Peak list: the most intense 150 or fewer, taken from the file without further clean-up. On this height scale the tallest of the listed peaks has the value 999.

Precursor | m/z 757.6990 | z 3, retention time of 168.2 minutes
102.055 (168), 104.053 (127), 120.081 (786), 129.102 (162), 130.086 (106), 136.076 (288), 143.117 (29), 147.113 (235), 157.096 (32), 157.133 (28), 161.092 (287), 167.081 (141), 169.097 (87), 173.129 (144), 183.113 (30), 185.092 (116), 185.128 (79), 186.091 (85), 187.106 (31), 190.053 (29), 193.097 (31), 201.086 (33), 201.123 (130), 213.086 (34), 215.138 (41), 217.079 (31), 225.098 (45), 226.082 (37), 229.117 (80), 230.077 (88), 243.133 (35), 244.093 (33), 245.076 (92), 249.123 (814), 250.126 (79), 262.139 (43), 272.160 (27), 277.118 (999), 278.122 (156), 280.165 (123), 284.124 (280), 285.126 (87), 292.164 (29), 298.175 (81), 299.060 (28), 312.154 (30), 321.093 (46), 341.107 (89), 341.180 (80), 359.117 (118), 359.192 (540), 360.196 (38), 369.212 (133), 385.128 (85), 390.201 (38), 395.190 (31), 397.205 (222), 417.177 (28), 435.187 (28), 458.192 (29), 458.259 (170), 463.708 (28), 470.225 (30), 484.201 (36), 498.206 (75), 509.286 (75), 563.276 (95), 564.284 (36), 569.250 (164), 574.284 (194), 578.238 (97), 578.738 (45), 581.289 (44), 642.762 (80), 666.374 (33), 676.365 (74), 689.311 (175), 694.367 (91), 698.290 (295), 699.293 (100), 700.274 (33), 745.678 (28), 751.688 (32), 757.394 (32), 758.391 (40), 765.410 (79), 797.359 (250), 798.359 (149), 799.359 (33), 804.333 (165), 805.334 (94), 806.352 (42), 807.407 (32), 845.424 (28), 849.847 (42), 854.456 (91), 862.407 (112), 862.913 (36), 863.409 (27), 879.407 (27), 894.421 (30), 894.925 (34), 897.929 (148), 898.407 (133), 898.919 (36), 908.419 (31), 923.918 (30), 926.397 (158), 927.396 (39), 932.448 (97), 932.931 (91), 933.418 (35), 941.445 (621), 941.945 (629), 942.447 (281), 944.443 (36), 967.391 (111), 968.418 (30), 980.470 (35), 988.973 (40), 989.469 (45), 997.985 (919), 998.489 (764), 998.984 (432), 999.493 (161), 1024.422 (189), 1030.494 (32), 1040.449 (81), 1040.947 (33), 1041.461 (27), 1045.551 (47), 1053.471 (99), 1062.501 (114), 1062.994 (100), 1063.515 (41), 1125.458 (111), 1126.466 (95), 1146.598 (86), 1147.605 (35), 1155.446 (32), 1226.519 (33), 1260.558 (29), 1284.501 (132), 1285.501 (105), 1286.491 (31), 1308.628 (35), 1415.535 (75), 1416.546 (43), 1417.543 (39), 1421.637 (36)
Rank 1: FEISAIRDLTTGYDDSQPDK (99%)
Mods: none | Molecular formula: C98H151N25O37 | Bonds covered: 15 of 19 | From protein: Phosphopentomutase (PGM2, Q96G03) | Location: 513-532 | Taxon: Homo sapiens | Neutral mass: 2270.075 Da | Order not fixed by the main ion series: I6-L9, S16-Q17
Peak identities: immonium E = 102.055, immonium F = 120.081, y1-H2O = 129.102, y1-NH3 = 130.086, immonium Y = 136.076, y1 = 147.113, internal-AI-CO = 157.133, internal-IS-CO = 173.129, internal-IS-H2O = 183.113, internal-PD-CO = 185.092, internal-AI = 185.128, internal-IS = 201.123, internal-PD = 213.086, internal-LT = 215.138, internal-DL = 229.117, internal-EI = 243.133, a2 = 249.123, a2 isotope = 250.126, y2 = 262.139, internal-ISA = 272.160, b2 = 277.118, b2 isotope = 278.122, y3-H2O = 341.180, y3 = 359.192, y3 isotope = 360.196, b3 = 390.201, y4-NH3 = 470.225, y8²⁺ = 484.201, y5 = 574.284, y6 = 689.311, precursor-H2O³⁺ = 751.688, y14-NH3²⁺ = 797.359, y7 = 804.333, y7 isotope = 805.334, y15²⁺ = 862.407, y15²⁺ isotope = 862.913, y15²⁺ 2nd isotope = 863.409, y16²⁺ = 897.929, y17-H2O²⁺ = 932.448, y17-NH3²⁺ = 932.931, y17²⁺ = 941.445, y17²⁺ isotope = 941.945, y17²⁺ 2nd isotope = 942.447, y8 = 967.391, y18-H2O²⁺ = 988.973, y18-H2O²⁺ isotope = 989.469, y18²⁺ = 997.985, y18²⁺ isotope = 998.489, y18²⁺ 2nd isotope = 998.984, y18²⁺ 3rd isotope = 999.493, y9 = 1024.422, b9 = 1045.551, y19²⁺ = 1062.501, y19²⁺ isotope = 1062.994, y10 = 1125.458, y10 isotope = 1126.466, b10 = 1146.598, b10 isotope = 1147.605, y11 = 1226.519

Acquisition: Origin (species): Homo sapiens. Sample conditions: material: colorectal tissue, microdissected cells (FFPE); clinical group: normal mucosa. The peptides result from digestion with trypsin. The technique used to fragment the peptides was HCD.